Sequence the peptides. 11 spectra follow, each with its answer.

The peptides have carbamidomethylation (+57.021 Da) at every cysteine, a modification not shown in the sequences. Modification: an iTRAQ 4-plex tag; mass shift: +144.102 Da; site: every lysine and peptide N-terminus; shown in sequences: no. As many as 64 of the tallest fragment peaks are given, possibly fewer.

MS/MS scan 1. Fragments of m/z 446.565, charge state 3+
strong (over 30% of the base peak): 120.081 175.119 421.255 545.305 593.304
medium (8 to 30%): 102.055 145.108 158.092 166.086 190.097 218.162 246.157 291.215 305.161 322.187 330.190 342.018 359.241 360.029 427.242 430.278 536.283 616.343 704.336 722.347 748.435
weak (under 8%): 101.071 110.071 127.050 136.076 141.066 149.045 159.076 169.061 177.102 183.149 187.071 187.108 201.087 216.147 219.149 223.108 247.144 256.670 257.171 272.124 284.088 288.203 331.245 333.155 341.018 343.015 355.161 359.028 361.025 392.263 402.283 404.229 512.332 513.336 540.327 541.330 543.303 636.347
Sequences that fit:
#1 TLADAEGDVFR, 99%
What each peak is: {"175.119": "y1", "322.187": "y2", "421.255": "y3", "536.283": "y4", "593.304": "y5", "722.347": "y6", "246.157": "b1", "359.241": "b2", "430.278": "b3", "545.305": "b4", "616.343": "b5", "158.092": "y1-NH3", "305.161": "y2-NH3", "404.229": "y3-NH3", "704.336": "y6-H2O", "218.162": "a1", "331.245": "a2", "402.283": "a3", "159.076": "int AD-CO", "187.071": "int AD", "201.087": "int AE", "219.149": "int VF-CO", "247.144": "int VF", "272.124": "int GDV", "102.055": "E immonium", "120.081": "F immonium", "145.108": "intact tag"}

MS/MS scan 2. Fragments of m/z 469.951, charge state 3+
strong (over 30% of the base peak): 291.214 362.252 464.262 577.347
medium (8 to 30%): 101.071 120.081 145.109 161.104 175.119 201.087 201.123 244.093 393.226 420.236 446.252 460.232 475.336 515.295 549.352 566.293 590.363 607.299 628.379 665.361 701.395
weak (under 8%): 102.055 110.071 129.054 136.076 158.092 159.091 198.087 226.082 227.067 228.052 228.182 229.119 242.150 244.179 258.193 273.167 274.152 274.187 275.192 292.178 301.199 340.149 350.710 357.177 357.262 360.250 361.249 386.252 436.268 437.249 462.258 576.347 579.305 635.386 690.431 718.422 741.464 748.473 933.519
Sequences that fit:
#1 FTALIQDLAK, 99%
What each peak is: {"291.214": "y1", "362.252": "y2", "475.336": "y3", "590.363": "y4", "718.422": "y5", "292.178": "b1", "393.226": "b2", "464.262": "b3", "577.347": "b4", "690.431": "b5", "933.519": "b7", "274.187": "y1-NH3", "701.395": "y5-NH3", "350.710": "y5-H2O++", "446.252": "b3-H2O", "436.268": "a3", "549.352": "a4", "201.123": "int DL-CO", "229.119": "int DL", "242.150": "int IQ", "244.093": "int QD", "357.177": "int IQD", "101.071": "Q immonium", "120.081": "F immonium", "145.109": "intact tag"}

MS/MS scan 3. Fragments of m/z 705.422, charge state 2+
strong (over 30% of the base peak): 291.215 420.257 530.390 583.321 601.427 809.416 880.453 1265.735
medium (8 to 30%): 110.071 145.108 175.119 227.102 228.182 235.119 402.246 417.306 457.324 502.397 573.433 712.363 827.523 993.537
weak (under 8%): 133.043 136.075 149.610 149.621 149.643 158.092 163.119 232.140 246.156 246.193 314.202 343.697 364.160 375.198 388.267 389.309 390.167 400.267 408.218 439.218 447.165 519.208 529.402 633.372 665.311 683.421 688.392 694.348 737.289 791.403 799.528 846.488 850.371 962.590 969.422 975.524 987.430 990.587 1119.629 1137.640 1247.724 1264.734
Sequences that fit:
#1 KLAPEYEK, 99%
What each peak is: {"291.215": "y1", "420.257": "y2", "583.321": "y3", "712.363": "y4", "809.416": "y5", "880.453": "y6", "993.537": "y7", "417.306": "b1", "530.390": "b2", "601.427": "b3", "827.523": "b5", "990.587": "b6", "1119.629": "b7", "402.246": "y2-H2O", "694.348": "y4-H2O", "791.403": "y5-H2O", "975.524": "y7-H2O", "389.309": "a1", "502.397": "a2", "573.433": "a3", "799.528": "a5", "962.590": "a6", "227.102": "int PE", "390.167": "int PEY", "519.208": "int PEYE", "136.075": "Y immonium", "145.108": "intact tag"}

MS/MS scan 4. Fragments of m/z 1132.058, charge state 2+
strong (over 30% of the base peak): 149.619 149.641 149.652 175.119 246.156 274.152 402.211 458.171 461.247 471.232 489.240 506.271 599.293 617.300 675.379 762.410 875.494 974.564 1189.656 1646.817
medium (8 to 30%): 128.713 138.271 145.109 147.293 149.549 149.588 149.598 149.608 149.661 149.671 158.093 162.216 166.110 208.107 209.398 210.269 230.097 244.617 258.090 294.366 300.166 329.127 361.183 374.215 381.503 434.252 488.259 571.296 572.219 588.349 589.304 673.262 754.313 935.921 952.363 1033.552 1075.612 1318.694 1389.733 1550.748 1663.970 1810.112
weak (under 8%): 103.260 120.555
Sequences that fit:
#1 EQSQPCAENTVLSSGLTAAR, 99%
What each peak is: {"175.119": "y1", "246.156": "y2", "588.349": "y6", "675.379": "y7", "762.410": "y8", "875.494": "y9", "974.564": "y10", "1075.612": "y11", "1189.656": "y12", "1318.694": "y13", "1389.733": "y14", "1646.817": "y16", "274.152": "b1", "402.211": "b2", "489.240": "b3", "617.300": "b4", "158.093": "y1-NH3", "300.166": "y3-NH3", "471.232": "b3-H2O", "599.293": "b4-H2O", "374.215": "a2", "461.247": "a3", "589.304": "a4", "230.097": "int PC-CO", "258.090": "int PC", "329.127": "int PCA", "458.171": "int PCAE", "673.262": "int PCAENT", "145.109": "intact tag"}

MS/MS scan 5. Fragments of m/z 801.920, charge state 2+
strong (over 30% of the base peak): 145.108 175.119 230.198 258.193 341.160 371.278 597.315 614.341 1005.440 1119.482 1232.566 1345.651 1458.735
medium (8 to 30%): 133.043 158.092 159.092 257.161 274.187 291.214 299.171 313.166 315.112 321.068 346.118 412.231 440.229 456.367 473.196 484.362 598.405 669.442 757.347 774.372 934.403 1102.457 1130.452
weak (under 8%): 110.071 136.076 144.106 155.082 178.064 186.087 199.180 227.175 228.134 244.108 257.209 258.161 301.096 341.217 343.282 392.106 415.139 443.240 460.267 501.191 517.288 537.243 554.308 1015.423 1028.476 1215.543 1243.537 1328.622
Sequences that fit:
#1 ILLNACCPGWVR, 99%
What each peak is: {"175.119": "y1", "274.187": "y2", "460.267": "y3", "517.288": "y4", "614.341": "y5", "774.372": "y6", "934.403": "y7", "1005.440": "y8", "1119.482": "y9", "1232.566": "y10", "1345.651": "y11", "258.193": "b1", "371.278": "b2", "484.362": "b3", "598.405": "b4", "669.442": "b5", "158.092": "y1-NH3", "257.161": "y2-NH3", "443.240": "y3-NH3", "597.315": "y5-NH3", "757.347": "y6-NH3", "1102.457": "y9-NH3", "1215.543": "y10-NH3", "1328.622": "y11-NH3", "230.198": "a1", "343.282": "a2", "456.367": "a3", "155.082": "int PG", "186.087": "int NA", "199.180": "int LL-CO", "227.175": "int LL", "228.134": "int LN", "244.108": "int GW", "299.171": "int LNA", "315.112": "int CPG", "321.068": "int CC", "341.160": "int PGW", "341.217": "int LLN", "346.118": "int NAC", "392.106": "int ACC", "440.229": "int PGWV", "501.191": "int CPGW", "133.043": "C(cam) immonium", "159.092": "W immonium", "145.108": "intact tag"}

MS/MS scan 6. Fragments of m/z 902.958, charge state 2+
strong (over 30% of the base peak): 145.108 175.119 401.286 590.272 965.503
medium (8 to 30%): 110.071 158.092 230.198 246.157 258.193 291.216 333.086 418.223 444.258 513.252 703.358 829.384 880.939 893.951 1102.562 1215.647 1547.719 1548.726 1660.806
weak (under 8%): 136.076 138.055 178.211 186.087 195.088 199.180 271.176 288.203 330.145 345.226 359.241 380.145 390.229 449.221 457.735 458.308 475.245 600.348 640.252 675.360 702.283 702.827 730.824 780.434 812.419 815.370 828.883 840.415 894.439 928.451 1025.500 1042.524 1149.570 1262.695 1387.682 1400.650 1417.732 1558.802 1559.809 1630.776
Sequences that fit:
#1 ICGDIHGQYTDLLR, 99%
What each peak is: {"175.119": "y1", "288.203": "y2", "401.286": "y3", "965.503": "y8", "1102.562": "y9", "1215.647": "y10", "1387.682": "y12", "1547.719": "y13", "258.193": "b1", "418.223": "b2", "475.245": "b3", "590.272": "b4", "703.358": "b5", "840.415": "b6", "449.221": "b7++", "1025.500": "b8", "513.252": "b8++", "702.827": "b11++", "158.092": "y1-NH3", "271.176": "y2-NH3", "230.198": "a1", "390.229": "a2", "675.360": "a5", "812.419": "a6", "893.951": "p-H2O++", "894.439": "p-NH3++", "186.087": "int GQ", "195.088": "int HG", "333.086": "int CGD", "380.145": "int YTD", "110.071": "H immonium", "136.076": "Y immonium", "145.108": "intact tag", "1548.726": "y13 isotope"}

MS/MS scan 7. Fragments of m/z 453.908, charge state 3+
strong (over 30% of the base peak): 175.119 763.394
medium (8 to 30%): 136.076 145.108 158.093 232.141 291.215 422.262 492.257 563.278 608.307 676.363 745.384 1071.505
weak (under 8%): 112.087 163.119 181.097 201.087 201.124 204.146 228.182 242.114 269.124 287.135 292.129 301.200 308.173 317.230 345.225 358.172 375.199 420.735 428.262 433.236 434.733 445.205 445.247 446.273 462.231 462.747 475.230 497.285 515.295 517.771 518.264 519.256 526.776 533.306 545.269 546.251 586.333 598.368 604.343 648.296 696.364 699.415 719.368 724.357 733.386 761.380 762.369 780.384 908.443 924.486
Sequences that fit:
#1 YQCKPGYR, 99%
What each peak is: {"175.119": "y1", "492.257": "y4", "924.486": "y6", "462.747": "y6++", "526.776": "y7++", "308.173": "b1", "434.733": "b4++", "158.093": "y1-NH3", "475.230": "y4-NH3", "518.264": "y7-NH3++", "112.087": "R-NH3 immonium", "136.076": "Y immonium", "145.108": "intact tag"}

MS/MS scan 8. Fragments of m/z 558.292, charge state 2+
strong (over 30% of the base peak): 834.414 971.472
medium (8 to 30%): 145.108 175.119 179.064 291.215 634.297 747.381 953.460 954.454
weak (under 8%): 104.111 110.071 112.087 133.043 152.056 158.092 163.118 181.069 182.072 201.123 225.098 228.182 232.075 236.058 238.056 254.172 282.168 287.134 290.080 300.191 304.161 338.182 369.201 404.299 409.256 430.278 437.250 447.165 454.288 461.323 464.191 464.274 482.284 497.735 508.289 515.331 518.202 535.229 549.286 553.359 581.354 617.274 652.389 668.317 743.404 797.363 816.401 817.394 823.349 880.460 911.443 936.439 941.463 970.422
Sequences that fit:
#1 HSLVACER, 99%
What each peak is: {"175.119": "y1", "304.161": "y2", "464.191": "y3", "535.229": "y4", "634.297": "y5", "747.381": "y6", "834.414": "y7", "282.168": "b1", "369.201": "b2", "482.284": "b3", "581.354": "b4", "652.389": "b5", "941.463": "b7", "158.092": "y1-NH3", "287.134": "y2-NH3", "447.165": "y3-NH3", "518.202": "y4-NH3", "617.274": "y5-NH3", "816.401": "y7-H2O", "817.394": "y7-NH3", "464.274": "b3-H2O", "254.172": "a1", "454.288": "a3", "553.359": "a4", "549.286": "p-H2O++", "201.123": "int SL", "232.075": "int AC", "290.080": "int CE", "300.191": "int SLV", "110.071": "H immonium", "112.087": "R-NH3 immonium", "133.043": "C(cam) immonium", "145.108": "intact tag"}

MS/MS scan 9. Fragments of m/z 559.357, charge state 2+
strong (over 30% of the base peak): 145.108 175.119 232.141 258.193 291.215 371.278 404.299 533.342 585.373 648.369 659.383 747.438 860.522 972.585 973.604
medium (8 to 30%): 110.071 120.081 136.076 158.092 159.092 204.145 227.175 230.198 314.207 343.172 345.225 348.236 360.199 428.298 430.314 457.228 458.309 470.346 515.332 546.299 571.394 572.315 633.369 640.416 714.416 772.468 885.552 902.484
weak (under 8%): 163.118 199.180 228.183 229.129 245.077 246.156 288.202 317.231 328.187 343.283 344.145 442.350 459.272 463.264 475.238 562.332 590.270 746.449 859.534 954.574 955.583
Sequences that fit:
#1 IIVDELK, 99%
What each peak is: {"291.215": "y1", "404.299": "y2", "533.342": "y3", "648.369": "y4", "747.438": "y5", "860.522": "y6", "258.193": "b1", "371.278": "b2", "470.346": "b3", "585.373": "b4", "714.416": "b5", "515.332": "y3-H2O", "230.198": "a1", "343.283": "a2", "442.350": "a3", "245.077": "int DE", "328.187": "int IVD", "344.145": "int VDE", "457.228": "int IVDE", "145.108": "intact tag"}

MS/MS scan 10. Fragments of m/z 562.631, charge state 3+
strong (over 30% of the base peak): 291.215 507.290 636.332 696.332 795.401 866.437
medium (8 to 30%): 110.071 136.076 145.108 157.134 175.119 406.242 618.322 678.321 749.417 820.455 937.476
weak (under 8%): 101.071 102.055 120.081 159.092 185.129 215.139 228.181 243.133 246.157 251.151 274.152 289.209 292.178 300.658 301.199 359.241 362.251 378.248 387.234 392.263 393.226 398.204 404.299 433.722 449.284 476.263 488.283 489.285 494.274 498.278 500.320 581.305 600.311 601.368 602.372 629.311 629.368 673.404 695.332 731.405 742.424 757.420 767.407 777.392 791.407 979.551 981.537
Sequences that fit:
#1 FTTSDVAAIETDK, 99%
What each peak is: {"291.215": "y1", "406.242": "y2", "507.290": "y3", "636.332": "y4", "749.417": "y5", "820.455": "y6", "292.178": "b1", "393.226": "b2", "494.274": "b3", "581.305": "b4", "696.332": "b5", "795.401": "b6", "866.437": "b7", "937.476": "b8", "618.322": "y4-H2O", "731.405": "y5-H2O", "476.263": "b3-H2O", "678.321": "b5-H2O", "777.392": "b6-H2O", "767.407": "a6", "157.134": "int AI-CO", "185.129": "int AI", "215.139": "int IE-CO", "243.133": "int IE", "102.055": "E immonium", "120.081": "F immonium", "145.108": "intact tag"}

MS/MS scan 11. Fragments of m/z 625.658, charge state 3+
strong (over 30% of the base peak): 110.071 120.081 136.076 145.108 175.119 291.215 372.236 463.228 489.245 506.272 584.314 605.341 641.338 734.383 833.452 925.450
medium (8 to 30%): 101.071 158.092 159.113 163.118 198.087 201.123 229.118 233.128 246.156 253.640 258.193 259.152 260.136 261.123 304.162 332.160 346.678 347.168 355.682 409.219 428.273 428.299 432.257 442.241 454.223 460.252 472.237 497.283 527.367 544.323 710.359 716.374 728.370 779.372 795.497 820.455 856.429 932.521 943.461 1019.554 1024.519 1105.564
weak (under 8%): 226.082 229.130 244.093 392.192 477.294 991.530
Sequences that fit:
#1 INPDGSQSVVEVPYAR, 90%
What each peak is: {"175.119": "y1", "246.156": "y2", "409.219": "y3", "506.272": "y4", "253.640": "y4++", "605.341": "y5", "734.383": "y6", "833.452": "y7", "932.521": "y8", "1019.554": "y9", "258.193": "b1", "372.236": "b2", "584.314": "b4", "641.338": "b5", "728.370": "b6", "856.429": "b7", "943.461": "b8", "158.092": "y1-NH3", "229.130": "y2-NH3", "392.192": "y3-NH3", "489.245": "y4-NH3", "716.374": "y6-H2O", "710.359": "b6-H2O", "925.450": "b8-H2O", "1024.519": "b9-H2O", "201.123": "int VE-CO", "229.118": "int VE", "233.128": "int PY-CO", "261.123": "int PY", "332.160": "int PYA", "101.071": "Q immonium", "136.076": "Y immonium", "145.108": "intact tag"}

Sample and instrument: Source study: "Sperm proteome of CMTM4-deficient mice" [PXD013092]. Taxon: Mus musculus. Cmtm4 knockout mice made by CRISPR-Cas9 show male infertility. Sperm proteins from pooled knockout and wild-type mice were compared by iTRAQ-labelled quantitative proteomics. Proteins were cut into peptides with trypsin. Measured on Q Exactive.